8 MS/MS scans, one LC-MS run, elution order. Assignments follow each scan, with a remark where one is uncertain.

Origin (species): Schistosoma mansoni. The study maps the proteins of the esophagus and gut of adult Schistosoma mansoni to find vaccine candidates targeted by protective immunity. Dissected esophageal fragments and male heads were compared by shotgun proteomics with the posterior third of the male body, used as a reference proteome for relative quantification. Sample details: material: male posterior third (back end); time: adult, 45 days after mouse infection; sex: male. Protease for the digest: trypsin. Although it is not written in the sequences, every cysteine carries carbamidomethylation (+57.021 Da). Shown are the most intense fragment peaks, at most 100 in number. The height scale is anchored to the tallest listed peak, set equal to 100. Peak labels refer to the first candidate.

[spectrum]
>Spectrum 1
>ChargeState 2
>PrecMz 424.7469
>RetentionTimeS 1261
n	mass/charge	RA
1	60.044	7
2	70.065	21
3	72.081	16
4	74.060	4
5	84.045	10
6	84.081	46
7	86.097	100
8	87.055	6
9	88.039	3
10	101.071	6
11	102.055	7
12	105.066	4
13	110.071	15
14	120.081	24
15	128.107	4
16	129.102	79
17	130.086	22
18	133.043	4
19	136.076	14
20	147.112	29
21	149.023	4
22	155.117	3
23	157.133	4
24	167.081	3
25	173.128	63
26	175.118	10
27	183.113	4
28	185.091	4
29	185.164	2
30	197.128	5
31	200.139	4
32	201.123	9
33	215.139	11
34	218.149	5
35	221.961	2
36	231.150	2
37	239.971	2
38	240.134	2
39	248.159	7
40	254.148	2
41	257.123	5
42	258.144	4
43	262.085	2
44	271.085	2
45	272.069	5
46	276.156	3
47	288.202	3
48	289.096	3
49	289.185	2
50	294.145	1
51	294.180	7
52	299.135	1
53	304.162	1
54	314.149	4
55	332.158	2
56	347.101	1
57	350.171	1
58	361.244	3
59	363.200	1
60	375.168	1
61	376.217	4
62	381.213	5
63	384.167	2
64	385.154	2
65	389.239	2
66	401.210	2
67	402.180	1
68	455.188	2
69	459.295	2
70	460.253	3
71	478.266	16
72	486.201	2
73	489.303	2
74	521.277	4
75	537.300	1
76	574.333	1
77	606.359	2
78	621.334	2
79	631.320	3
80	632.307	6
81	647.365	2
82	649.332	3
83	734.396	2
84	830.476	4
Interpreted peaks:
imm S: 60.044
imm K-17: 84.081
imm L/I: 86.097
y1-18: 129.102
y1-17: 130.086
y1: 147.112
a2: 173.128
b2-18: 183.113
y2-18: 200.139
b2: 201.123
y2: 218.149
y3: 289.185
y4: 376.217
y5: 489.303
y7: 647.365
y8: 734.396
Peptide call: LSSALSAAK via the M+1 peak 90%
Modified residues: none
Chemical formula: C36H66N10O13
Explained intensity: 54%
Protein match: Malate dehydrogenase (G4V7Z7)

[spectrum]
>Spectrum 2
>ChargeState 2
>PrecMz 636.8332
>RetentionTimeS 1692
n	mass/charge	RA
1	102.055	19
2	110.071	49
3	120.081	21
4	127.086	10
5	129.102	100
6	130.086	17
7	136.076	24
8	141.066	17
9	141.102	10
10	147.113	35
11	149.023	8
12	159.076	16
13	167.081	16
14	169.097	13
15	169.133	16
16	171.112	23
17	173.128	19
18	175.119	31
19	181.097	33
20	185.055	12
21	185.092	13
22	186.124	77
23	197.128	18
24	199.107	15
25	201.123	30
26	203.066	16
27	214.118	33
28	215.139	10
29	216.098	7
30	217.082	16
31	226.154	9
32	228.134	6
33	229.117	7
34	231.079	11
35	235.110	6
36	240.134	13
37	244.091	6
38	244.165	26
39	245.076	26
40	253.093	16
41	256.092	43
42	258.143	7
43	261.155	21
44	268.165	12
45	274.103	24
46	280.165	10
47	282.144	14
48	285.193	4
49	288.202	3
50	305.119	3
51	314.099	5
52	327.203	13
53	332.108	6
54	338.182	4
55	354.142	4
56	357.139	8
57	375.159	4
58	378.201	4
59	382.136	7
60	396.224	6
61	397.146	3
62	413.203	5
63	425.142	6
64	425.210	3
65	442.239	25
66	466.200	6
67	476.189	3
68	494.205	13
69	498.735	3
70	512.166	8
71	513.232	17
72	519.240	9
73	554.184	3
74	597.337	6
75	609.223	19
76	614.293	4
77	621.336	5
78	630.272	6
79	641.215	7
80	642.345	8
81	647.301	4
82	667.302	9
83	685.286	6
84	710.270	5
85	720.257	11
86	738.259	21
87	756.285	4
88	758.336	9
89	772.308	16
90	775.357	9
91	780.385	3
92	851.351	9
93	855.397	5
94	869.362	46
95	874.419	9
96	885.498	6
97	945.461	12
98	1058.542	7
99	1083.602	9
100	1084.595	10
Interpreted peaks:
imm E: 102.055
y1-18: 129.102
y1-17: 130.086
y1: 147.113
a2: 186.124
b2: 214.118
y2-18: 258.143
b3: 327.203
y4: 519.240
y5-17: 630.272
y5: 647.301
y6-17: 758.336
y6: 775.357
y7: 874.419
y8: 945.461
y9: 1058.542
Peptide call: NVIAVQQNEEK via the M+1 peak 99%
Modified residues: none
Chemical formula: C53H90N16O20
Explained intensity: 26%

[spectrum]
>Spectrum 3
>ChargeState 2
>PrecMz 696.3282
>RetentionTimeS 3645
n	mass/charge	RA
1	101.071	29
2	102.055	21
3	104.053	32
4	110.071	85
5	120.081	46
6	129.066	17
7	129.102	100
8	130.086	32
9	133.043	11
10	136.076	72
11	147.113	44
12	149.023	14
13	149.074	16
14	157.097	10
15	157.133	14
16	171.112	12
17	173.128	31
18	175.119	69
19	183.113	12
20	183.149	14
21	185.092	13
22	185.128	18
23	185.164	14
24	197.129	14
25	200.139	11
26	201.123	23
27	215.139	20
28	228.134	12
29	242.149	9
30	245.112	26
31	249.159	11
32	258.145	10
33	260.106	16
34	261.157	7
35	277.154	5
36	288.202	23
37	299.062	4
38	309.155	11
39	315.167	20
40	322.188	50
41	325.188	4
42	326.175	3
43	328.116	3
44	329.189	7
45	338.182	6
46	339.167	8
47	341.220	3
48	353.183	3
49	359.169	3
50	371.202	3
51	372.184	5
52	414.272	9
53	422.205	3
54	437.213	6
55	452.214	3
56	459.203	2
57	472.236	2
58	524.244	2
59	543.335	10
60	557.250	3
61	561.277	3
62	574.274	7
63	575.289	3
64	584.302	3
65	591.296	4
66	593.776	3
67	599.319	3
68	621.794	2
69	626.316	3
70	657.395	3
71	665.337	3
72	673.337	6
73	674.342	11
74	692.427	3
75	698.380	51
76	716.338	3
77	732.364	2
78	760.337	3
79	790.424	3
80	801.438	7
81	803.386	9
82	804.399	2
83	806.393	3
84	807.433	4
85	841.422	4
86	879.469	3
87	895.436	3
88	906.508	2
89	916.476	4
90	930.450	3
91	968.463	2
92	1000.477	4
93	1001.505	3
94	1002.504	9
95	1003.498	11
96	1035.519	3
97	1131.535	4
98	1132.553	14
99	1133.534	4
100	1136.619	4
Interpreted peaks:
imm Q: 101.071
imm E: 102.055
imm M: 104.053
imm H: 110.071
imm F: 120.081
y1: 175.119
b2: 260.106
y2: 322.188
y3: 437.213
y4-17: 557.250
y4: 574.274
y10-17^2: 621.794
y5: 673.337
y5+i: 674.342
y8: 1002.504
y9: 1131.535
Peptide call: MQESLEVHDFR via the M+1 peak 98%
Modified residues: none
Chemical formula: C59H91N17O20S
Explained intensity: 30%
Protein match: Eh domain containing/past-1-related (A0A3Q0KGY0)

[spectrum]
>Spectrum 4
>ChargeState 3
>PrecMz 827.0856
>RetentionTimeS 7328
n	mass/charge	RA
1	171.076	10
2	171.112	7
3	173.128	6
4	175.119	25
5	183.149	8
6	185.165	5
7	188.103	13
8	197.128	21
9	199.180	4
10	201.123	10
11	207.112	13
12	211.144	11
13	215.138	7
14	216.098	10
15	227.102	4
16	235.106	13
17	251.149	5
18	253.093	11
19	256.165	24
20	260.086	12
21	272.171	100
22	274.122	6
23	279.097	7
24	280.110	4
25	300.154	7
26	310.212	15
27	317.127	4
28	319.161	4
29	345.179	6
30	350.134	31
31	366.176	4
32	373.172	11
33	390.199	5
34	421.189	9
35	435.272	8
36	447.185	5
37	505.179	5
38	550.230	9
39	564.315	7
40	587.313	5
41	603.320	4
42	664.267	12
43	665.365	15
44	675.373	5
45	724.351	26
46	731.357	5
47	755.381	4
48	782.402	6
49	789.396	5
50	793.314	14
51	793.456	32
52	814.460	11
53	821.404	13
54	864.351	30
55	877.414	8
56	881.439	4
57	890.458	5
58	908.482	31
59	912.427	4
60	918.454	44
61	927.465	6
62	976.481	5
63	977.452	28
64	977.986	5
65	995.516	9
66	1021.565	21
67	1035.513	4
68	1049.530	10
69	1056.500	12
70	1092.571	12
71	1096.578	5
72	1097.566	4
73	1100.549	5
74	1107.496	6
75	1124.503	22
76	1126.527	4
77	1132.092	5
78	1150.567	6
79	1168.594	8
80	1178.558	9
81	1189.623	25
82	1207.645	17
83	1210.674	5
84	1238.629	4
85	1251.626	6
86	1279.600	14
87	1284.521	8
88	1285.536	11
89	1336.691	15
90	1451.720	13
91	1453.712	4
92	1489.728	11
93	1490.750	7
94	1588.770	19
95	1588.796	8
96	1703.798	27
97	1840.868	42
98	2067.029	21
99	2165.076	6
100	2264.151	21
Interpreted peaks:
y1: 175.119
a2: 188.103
b2: 216.098
int PVL: 310.212
int DKT: 345.179
int LHD: 366.176
int EFL: 390.199
y3: 435.272
int HDHD: 505.179
y4: 564.315
y5: 665.365
y6: 793.456
y7: 908.482
y14-17^2: 912.427
y8: 1021.565
y9-18: 1189.623
y9: 1207.645
y10: 1336.691
y11: 1451.720
y12: 1588.770
y13: 1703.798
y14: 1840.868
y16: 2067.029
Peptide call: NTPVLLHDHDEWLDKTEFLR via the M+1 peak 99%
Modified residues: none
Chemical formula: C112H168N30O34
Explained intensity: 31%

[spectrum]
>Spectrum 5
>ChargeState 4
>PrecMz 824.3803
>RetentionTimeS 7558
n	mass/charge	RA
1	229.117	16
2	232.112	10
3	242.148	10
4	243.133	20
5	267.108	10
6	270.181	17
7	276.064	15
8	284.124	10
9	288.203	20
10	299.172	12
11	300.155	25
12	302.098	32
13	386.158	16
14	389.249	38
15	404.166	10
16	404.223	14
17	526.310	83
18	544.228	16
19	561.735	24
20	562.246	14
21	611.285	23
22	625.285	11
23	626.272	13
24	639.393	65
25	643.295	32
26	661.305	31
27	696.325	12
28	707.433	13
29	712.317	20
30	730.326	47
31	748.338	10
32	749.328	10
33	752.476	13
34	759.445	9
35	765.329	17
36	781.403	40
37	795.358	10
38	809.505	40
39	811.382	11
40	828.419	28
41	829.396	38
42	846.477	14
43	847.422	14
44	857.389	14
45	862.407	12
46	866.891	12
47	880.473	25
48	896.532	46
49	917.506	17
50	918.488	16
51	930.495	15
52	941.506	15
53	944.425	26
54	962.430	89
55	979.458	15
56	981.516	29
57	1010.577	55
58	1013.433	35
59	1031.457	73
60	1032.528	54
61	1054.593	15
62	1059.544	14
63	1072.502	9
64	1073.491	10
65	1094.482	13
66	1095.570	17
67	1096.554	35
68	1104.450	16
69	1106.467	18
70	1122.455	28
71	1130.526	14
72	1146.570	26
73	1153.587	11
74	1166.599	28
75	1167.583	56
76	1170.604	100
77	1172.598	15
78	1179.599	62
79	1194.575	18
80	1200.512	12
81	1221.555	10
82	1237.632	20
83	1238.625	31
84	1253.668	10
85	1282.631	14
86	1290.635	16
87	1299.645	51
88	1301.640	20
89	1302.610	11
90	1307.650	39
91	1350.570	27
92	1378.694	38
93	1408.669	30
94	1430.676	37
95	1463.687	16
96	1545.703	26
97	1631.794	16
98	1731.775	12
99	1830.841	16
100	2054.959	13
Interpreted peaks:
int VE: 229.117
int EL: 243.133
b2: 267.108
int DC: 276.064
y2: 288.203
int DAD: 302.098
b3-18: 386.158
y3: 389.249
b3: 404.166
y4: 526.310
b5-18: 544.228
b10^2: 561.735
y5: 639.393
b6-18: 643.295
b6: 661.305
b7-18: 730.326
b7: 748.338
y6: 752.476
y7: 809.505
b8-18: 829.396
y15-18^2: 857.389
y8: 896.532
b9-18: 944.425
b9: 962.430
y9: 1010.577
b10-18: 1104.450
b10: 1122.455
y10-17: 1153.587
y10: 1170.604
y11-17: 1282.631
y11: 1299.645
b12: 1350.570
y12: 1430.676
y13: 1545.703
y15: 1731.775
y16: 1830.841
y18-18: 2054.959
Peptide call: EHHGTVSVDCVELVDADMECNSGIIHTIR via the M+1 peak 99%
Modified residues: only the fixed ones
Chemical formula: C135H217N41O49S3
Explained intensity: 47%
Protein match: Gynecophoral canal protein (A0A3Q0KVH0)

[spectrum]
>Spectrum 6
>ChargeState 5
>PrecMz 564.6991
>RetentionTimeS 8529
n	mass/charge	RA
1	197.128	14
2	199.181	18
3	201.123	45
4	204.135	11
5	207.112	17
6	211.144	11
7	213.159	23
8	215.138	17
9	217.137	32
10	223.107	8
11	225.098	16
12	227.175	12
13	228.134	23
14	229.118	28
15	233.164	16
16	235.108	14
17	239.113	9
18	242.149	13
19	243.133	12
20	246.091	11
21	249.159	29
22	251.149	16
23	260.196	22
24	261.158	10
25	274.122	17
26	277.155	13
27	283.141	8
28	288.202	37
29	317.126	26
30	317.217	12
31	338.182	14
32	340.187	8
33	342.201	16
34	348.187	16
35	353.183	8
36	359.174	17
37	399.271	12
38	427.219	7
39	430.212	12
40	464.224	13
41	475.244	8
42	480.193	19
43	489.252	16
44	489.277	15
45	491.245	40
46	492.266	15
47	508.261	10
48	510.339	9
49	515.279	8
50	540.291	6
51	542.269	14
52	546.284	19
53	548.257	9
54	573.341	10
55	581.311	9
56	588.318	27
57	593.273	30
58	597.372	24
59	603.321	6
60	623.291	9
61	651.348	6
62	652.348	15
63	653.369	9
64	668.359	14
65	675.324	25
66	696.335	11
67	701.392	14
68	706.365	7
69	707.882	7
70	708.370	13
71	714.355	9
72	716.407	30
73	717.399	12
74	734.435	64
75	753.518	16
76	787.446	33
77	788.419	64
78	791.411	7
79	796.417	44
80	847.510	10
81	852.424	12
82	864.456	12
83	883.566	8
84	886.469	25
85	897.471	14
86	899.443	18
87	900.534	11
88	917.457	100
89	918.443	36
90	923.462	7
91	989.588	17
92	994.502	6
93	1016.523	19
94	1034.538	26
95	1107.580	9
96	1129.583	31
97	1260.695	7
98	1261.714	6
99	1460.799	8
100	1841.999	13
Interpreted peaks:
b2: 228.134
y2: 260.196
b3: 359.174
b4: 430.212
y4: 510.339
y11^2: 573.341
y17^3: 581.311
b5: 593.273
y5: 597.372
b6: 706.365
y6-17: 717.399
y6: 734.435
y7: 847.510
y8-18: 900.534
y9: 989.588
y12: 1260.695
Peptide call: INMAYLCIVGSHTVN[+0.9840]GVAAIHSHLLK 98%
Modified residues: deamidation on N15
Chemical formula: C125H203N35O35S2
Error: -1.1 ppm
Explained intensity: 16%
Protein match: Alpha-1,4 glucan phosphorylase (A0A3Q0KNL7)

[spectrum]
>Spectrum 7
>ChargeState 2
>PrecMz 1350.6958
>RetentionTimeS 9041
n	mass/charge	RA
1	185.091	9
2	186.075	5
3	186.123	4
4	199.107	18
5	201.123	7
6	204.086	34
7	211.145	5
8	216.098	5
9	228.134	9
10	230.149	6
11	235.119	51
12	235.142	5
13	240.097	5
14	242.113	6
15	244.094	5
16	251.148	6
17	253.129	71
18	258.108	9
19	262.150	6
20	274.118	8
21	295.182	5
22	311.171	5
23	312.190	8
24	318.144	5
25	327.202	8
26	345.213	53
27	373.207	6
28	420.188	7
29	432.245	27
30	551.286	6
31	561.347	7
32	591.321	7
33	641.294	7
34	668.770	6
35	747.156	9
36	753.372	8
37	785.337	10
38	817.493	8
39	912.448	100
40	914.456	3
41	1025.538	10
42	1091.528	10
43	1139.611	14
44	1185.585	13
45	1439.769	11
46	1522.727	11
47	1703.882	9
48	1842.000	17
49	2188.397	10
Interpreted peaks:
y2-18: 230.149
b2-18: 240.097
b2: 258.108
int PTI: 312.190
int PGY: 318.144
y3-18: 327.202
y3: 345.213
y4: 432.245
b5-18: 551.286
int PSLGVH: 591.321
y8: 912.448
y9: 1025.538
y17: 1842.000
Peptide call: EQPTICQPSLGVHIILPGYYSPTK via the M+2 peak 80% or EQPTICQ[+0.9840]PSLGVHIILPGYYSPTK via the M+1 peak 10%

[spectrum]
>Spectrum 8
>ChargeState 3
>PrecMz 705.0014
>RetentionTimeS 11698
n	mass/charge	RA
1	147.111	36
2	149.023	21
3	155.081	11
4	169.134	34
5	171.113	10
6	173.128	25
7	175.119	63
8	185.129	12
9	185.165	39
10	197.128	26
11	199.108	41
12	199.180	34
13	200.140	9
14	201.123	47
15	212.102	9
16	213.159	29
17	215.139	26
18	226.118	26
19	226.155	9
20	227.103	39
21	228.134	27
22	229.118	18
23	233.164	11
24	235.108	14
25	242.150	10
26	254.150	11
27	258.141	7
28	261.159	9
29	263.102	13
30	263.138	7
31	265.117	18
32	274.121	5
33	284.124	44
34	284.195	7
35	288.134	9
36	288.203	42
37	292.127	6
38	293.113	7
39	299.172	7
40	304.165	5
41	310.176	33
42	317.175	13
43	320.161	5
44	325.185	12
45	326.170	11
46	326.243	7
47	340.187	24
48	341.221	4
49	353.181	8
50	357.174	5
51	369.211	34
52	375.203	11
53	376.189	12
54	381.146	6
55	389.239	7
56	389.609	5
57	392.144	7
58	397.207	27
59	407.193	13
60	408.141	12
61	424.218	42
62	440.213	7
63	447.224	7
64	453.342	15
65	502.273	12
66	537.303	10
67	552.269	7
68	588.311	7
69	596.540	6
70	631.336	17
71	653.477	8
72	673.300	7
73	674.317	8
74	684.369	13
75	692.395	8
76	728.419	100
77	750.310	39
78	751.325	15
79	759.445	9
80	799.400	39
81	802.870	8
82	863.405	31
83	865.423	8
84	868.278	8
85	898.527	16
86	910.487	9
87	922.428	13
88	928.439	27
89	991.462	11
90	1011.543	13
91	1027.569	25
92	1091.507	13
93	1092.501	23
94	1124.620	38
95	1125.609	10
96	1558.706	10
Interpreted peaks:
y1: 147.111
y2: 310.176
y3-17: 407.193
y3: 424.218
y4: 537.303
b7: 674.317
y5: 684.369
y6: 799.400
b9: 922.428
y7: 928.439
y8: 1091.507
y8+i: 1092.501
Peptide call: YGPVEAGFTVYEDFLNYK via the M+1 peak 90%
Modified residues: none
Chemical formula: C101H138N20O30
Explained intensity: 16%
Protein match: Cathepsin B-like cysteine proteinase (cb1.1, Q8MNY2)